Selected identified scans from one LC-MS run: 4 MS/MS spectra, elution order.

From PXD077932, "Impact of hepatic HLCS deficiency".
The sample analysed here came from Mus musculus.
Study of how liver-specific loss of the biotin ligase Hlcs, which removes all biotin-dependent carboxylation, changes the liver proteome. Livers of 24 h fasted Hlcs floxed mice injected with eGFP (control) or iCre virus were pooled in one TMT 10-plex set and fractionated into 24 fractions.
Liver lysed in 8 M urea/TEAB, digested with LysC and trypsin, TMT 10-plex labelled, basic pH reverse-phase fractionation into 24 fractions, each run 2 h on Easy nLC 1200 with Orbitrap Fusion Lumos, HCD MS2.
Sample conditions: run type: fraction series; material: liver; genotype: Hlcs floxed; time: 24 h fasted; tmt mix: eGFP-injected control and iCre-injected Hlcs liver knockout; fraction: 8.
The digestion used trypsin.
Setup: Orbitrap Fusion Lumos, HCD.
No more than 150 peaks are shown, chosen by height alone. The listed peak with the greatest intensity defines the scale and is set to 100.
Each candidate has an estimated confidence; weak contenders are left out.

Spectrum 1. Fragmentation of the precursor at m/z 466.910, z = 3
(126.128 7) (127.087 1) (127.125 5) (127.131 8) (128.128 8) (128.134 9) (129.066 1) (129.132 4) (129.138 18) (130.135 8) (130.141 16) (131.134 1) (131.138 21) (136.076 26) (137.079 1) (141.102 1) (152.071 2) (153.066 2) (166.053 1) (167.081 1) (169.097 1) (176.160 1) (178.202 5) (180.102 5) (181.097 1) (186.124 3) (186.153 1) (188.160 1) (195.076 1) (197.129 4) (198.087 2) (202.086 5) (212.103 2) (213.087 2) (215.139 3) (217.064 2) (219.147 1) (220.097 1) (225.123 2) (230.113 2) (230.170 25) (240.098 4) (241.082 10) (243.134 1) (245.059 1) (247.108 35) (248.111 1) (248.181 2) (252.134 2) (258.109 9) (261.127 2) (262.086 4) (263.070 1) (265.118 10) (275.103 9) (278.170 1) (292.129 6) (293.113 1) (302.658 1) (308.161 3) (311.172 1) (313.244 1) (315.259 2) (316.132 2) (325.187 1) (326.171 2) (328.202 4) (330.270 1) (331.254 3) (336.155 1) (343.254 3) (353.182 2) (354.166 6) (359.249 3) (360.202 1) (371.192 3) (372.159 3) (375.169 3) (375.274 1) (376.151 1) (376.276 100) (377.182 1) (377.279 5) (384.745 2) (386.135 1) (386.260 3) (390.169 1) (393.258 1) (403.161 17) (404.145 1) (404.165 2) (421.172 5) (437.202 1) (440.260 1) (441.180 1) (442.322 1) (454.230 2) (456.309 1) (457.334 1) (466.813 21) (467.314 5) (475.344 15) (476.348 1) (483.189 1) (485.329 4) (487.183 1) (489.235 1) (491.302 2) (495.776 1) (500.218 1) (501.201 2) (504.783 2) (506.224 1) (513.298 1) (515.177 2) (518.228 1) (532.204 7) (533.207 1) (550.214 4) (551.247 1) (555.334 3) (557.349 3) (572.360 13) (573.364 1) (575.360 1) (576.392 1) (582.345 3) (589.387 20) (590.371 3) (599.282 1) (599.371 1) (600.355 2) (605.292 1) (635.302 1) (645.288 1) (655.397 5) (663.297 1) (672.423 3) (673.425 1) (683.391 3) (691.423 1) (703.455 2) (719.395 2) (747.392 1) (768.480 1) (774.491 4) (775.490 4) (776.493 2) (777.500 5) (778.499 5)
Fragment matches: 376.276: y_1 +K[TMT6plex], 475.344: y_2 +V, 589.387: y_3 +N, 293.113: b_2 +EY, 421.172: b_3 +Q, 550.214: b_4 +E, 663.297: b_5 +L, 359.249: y_1-17, 457.334: y_2-18, 572.360: y_3-17, 672.423: y_4-64, 719.395: y_4-17, 360.202: y_4-17^2, 275.103: b_2-18, 403.161: b_3-18, 404.145: b_3-17, 532.204: b_4-18, 645.288: b_5-18, 265.118: a_2, 635.302: a_5, 215.139: int. EL-28, 225.123: int. EL-18, 230.113: int. QE-28, 240.098: int. QE-18, 243.134: int. EL, 258.109: int. QE, 261.127: int. LM[Oxidation], 262.086: int. M[Oxidation]N, 292.129: int. YQ, 353.182: int. QEL-18, 371.192: int. QEL, 372.159: int. ELM[Oxidation]-18, 375.169: int. LM[Oxidation]N, 390.169: int. ELM[Oxidation], 518.228: int. QELM[Oxidation], 136.076: Imm-Y, 230.170: tag ion, 126.128: reporter ion, 127.125: reporter ion, 127.131: reporter ion, 128.128: reporter ion, 128.134: reporter ion, 129.132: reporter ion, 129.138: reporter ion, 130.135: reporter ion, 130.141: reporter ion, 131.134: reporter ion, 131.138: reporter ion, 137.079: Imm-Y iso1, 377.279: y_1 iso1, 404.165: b_3-18 iso1, 476.348: y_2 iso1, 533.207: b_4-18 iso1, 573.364: y_3-17 iso1, 673.425: y_4-64 iso1
Shortlist:
1) EYQELM[Oxidation]NVK[TMT6plex] | 99%
PTMs: oxidation on M6 and a TMT 6/10/11-plex tag on K9
Share of listed intensity explained: 64%
Residues the ladder does not order: E1-Y2

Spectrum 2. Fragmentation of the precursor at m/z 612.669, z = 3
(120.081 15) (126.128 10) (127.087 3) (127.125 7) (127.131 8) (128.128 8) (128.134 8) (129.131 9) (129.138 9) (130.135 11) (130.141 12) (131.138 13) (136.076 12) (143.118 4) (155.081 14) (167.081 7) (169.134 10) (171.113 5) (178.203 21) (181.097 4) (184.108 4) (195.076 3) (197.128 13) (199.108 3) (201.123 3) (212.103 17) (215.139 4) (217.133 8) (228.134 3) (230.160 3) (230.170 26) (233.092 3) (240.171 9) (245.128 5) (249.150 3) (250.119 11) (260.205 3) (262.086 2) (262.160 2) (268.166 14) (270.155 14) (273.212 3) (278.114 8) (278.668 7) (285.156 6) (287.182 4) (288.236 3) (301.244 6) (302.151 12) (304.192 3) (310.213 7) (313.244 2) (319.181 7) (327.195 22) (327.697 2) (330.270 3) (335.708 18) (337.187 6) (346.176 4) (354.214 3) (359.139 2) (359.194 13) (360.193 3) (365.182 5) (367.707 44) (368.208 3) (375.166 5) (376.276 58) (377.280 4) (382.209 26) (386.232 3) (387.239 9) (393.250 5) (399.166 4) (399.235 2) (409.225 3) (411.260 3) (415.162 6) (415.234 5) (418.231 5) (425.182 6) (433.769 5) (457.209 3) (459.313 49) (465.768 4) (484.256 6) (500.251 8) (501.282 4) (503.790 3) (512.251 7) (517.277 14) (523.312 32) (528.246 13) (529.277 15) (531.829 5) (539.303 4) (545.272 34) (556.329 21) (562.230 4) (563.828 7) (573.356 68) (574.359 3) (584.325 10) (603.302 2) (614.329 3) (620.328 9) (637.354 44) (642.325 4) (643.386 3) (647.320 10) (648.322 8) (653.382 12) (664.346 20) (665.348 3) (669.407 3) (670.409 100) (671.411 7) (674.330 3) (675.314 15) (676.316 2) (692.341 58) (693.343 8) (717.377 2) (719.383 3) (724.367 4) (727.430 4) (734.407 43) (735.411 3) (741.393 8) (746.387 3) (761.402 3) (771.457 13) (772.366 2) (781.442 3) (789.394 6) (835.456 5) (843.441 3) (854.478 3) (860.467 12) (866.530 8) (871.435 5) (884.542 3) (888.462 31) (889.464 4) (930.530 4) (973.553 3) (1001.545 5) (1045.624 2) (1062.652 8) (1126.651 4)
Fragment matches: 376.276: y_1 +K[TMT6plex], 523.312: y_2 +M[Oxidation], 262.160: y_2^2, 637.354: y_3 +N, 319.181: y_3^2, 734.407: y_4 +P, 367.707: y_4^2, 835.456: y_5 +T, 418.231: y_5^2, 245.128: b_2 +FP, 302.151: b_3 +G, 415.234: b_4 +I, 529.277: b_5 +N, 692.341: b_6 +Y, 789.394: b_7 +P, 888.462: b_8 +V, 1001.545: b_9 +L, 459.313: y_2-64, 230.160: y_2-64^2, 573.356: y_3-64, 620.328: y_3-17, 287.182: y_3-64^2, 670.409: y_4-64, 717.377: y_4-17, 335.708: y_4-64^2, 359.194: y_4-17^2, 771.457: y_5-64, 386.232: y_5-64^2, 409.225: y_5-18^2, 884.542: y_6-64, 930.530: y_6-18, 465.768: y_6-18^2, 1126.651: y_8-18, 563.828: y_8-18^2, 512.251: b_5-17, 674.330: b_6-18, 675.314: b_6-17, 772.366: b_7-17, 871.435: b_8-17, 217.133: a_2, 387.239: a_4, 501.282: a_5, 664.346: a_6, 761.402: a_7, 860.467: a_8, 973.553: a_9, 268.166: int. PGI, 285.156: int. GIN, 310.213: int. PVL, 359.139: int. PNM[Oxidation], 360.193: int. YPV, 375.166: int. NYP, 382.209: int. PGIN, 411.260: int. PVLT, 545.272: int. PGINY, 642.325: int. PGINYP, 120.081: Imm-F, 136.076: Imm-Y, 230.170: tag ion, 126.128: reporter ion, 127.125: reporter ion, 127.131: reporter ion, 128.128: reporter ion, 128.134: reporter ion, 129.131: reporter ion, 129.138: reporter ion, 130.135: reporter ion, 130.141: reporter ion, 131.138: reporter ion, 368.208: y_4^2 iso1, 377.280: y_1 iso1, 574.359: y_3-64 iso1, 665.348: a_6 iso1, 671.411: y_4-64 iso1, 676.316: b_6-17 iso1, 693.343: b_6 iso1, 735.411: y_4 iso1, 889.464: b_8 iso1
Shortlist:
1) FPGINYPVLTPNM[Oxidation]K[TMT6plex] | 99%
PTMs: oxidation on M13 and a TMT 6/10/11-plex tag on K14
Share of listed intensity explained: 70%
Residues the ladder does not order: F1-P2

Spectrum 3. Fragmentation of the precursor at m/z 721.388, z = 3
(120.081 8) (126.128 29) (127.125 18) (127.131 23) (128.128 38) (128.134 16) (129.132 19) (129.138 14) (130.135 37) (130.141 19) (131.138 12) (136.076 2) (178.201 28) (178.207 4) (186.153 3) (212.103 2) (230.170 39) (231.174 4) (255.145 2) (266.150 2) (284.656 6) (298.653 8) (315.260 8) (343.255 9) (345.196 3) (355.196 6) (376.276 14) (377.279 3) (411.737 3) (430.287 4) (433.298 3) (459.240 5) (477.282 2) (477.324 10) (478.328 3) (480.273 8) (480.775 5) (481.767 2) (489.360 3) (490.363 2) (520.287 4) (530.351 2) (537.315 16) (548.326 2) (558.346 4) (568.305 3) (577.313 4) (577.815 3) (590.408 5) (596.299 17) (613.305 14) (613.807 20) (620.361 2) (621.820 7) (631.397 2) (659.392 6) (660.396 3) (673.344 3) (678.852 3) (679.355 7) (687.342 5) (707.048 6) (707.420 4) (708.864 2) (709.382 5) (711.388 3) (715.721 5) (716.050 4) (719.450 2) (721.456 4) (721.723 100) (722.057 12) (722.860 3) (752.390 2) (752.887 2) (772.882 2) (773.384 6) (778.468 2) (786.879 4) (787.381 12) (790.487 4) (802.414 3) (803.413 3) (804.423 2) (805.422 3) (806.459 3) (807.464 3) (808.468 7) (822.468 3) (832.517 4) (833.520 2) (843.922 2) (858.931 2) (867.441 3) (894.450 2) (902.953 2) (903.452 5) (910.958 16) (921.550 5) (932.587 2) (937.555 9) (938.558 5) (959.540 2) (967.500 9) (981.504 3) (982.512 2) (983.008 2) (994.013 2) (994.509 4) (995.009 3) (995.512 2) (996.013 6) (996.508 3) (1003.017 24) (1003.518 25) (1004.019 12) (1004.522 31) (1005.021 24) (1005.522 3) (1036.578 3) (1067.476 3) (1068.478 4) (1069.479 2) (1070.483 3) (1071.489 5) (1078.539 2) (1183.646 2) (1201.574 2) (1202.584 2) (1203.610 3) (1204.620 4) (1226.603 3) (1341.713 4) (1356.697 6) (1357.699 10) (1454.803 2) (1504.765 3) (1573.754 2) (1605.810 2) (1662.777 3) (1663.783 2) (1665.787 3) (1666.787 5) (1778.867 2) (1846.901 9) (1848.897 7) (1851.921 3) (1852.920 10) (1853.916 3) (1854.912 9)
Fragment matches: 376.276: y_1 +K[TMT6plex], 477.324: y_2 +T, 590.408: y_3 +I, 719.450: y_4 +E, 790.487: y_5 +A, 937.555: y_6 +F, 1356.697: y_10, 678.852: y_10^2, 752.390: y_11^2 +F, 343.255: b_1 +[TMT6plex]-L, 430.287: b_2 +S, 558.346: b_3 +Q, 659.392: b_4 +T, 806.459: b_5 +F, 315.260: a_1, 530.351: a_3, 631.397: a_4, 778.468: a_5, 120.081: Imm-F, 230.170: tag ion, 126.128: reporter ion, 127.125: reporter ion, 127.131: reporter ion, 128.128: reporter ion, 128.134: reporter ion, 129.132: reporter ion, 129.138: reporter ion, 130.135: reporter ion, 130.141: reporter ion, 131.138: reporter ion, 231.174: tag ion iso1, 377.279: y_1 iso1, 478.328: y_2 iso1, 660.396: b_4 iso1, 752.887: y_11^2 iso1, 938.558: y_6 iso1
Shortlist:
1) [TMT6plex]-LSQTFPNADFAEITK[TMT6plex] with a sodium ion in place of a proton (+21.982 Da); the site is not settled | 90%

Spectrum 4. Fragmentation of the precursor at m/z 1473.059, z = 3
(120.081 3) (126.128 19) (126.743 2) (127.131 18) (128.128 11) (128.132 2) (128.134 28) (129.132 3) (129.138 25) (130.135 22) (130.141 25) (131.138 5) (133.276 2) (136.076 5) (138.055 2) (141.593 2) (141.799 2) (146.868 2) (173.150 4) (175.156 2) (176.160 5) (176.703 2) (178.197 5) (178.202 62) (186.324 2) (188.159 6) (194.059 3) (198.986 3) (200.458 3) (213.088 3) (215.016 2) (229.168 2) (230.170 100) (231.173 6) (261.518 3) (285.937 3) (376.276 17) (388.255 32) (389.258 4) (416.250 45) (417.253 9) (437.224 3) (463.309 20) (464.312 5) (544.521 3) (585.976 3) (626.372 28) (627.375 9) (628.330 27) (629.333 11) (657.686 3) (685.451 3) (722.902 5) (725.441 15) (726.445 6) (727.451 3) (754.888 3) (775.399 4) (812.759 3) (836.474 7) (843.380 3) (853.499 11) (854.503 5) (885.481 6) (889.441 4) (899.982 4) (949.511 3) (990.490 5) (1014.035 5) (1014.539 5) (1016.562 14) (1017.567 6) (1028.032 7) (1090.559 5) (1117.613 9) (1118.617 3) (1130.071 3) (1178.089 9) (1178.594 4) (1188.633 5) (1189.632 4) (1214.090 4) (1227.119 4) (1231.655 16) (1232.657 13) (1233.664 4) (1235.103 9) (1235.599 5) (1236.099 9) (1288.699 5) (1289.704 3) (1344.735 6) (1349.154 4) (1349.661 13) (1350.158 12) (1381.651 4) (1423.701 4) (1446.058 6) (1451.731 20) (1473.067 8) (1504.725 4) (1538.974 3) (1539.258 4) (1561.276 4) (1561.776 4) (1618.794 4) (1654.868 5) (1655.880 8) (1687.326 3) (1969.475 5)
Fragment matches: 376.276: y_1 +K[TMT6plex], 463.309: y_2 +S, 626.372: y_3 +Y, 725.441: y_4 +V, 853.499: y_5 +Q, 1016.562: y_6 +Y, 1117.613: y_7 +T, 1231.655: y_8 +N, 1344.735: y_9 +I, 1654.868: y_11 +FY, 416.250: b_1 +[TMT6plex]-W, 628.330: b_3 +PD, 775.399: b_4 +F, 889.441: b_5 +N, 990.490: b_6 +T, 1188.633: b_8 +VV, 1028.032: b_15^2, 836.474: y_5-17, 388.255: a_1, 213.088: int. PD, 120.081: Imm-F, 136.076: Imm-Y, 230.170: tag ion, 126.128: reporter ion, 127.131: reporter ion, 128.128: reporter ion, 128.132: reporter ion, 128.134: reporter ion, 129.132: reporter ion, 129.138: reporter ion, 130.135: reporter ion, 130.141: reporter ion, 131.138: reporter ion, 231.173: tag ion iso1, 389.258: a_1 iso1, 417.253: b_1 iso1, 464.312: y_2 iso1, 627.375: y_3 iso1, 629.333: b_3 iso1, 726.445: y_4 iso1, 727.451: y_4 iso2, 854.503: y_5 iso1, 1017.567: y_6 iso1, 1118.617: y_7 iso1, 1189.632: b_8 iso1, 1232.657: y_8 iso1, 1233.664: y_8 iso2, 1655.880: y_11 iso1
Shortlist:
1) [TMT6plex]-WPDFNTVVVRPQEQEM[Oxidation]TDDLDFYINTYQVYSK[TMT6plex] as its M+2 isotope | 98%
PTMs: a TMT 6/10/11-plex tag on the N-terminus, oxidation on M16 and a TMT 6/10/11-plex tag on K32
Share of listed intensity explained: 66%
Residues the ladder does not order: P2-D3, V9-E15, M16-D21, F22-Y23